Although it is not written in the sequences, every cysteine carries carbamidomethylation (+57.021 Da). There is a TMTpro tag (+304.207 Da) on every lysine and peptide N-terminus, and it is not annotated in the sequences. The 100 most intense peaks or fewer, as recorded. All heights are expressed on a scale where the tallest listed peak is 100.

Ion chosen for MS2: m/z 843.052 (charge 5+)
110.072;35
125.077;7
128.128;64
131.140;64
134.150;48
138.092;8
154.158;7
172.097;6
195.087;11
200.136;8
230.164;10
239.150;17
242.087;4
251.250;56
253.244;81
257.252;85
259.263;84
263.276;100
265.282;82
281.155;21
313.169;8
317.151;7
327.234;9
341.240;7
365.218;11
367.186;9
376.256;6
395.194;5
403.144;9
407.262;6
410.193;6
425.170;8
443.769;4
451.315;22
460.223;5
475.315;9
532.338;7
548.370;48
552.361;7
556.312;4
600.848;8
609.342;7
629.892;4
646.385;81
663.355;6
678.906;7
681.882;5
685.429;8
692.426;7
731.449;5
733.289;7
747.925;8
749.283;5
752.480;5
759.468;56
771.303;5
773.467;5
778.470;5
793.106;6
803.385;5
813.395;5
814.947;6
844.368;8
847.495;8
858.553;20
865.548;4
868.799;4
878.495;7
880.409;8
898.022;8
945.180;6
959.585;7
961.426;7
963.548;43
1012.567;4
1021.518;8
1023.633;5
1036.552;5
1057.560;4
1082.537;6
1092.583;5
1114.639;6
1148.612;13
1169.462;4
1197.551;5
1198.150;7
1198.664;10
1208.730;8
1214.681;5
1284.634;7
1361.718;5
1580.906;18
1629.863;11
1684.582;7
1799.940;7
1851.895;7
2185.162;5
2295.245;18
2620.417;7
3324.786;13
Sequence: AVGNIVTGTDEQTQVVLNCDVLSHFPNLLSHPK (99%)
Modifications: only the fixed ones | Elemental formula: C173[13C]14H302N46[15N]4O57S | Backbone bonds with an ion: 15 of 32 | Neutral mass: 4210.224 Da
Interpreted peaks:
646.385  b4
128.128  reporter ion
131.140  reporter ion
759.468  b5
134.150  reporter ion
548.370  y2
110.072  imm H
451.315  y1
858.553  b6
1580.906  y11
2295.245  y17
403.144  int GTDE
475.315  b2
685.429  y3
847.495  y12(2+)
678.906  y9(2+)
1799.940  b15-18
532.338  b3
959.585  b7
376.256  b1
1214.681  b10-18
1361.718  b11

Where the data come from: This sample is of Cricetulus griseus origin. Recorded for this sample: run type: fraction series; strain: CHO-K1 GS; material: cells; extract: tryptic peptides, high pH reversed-phase fraction; fraction: fraction 1. Digestion was done with trypsin. Spectra from timsTOF Pro.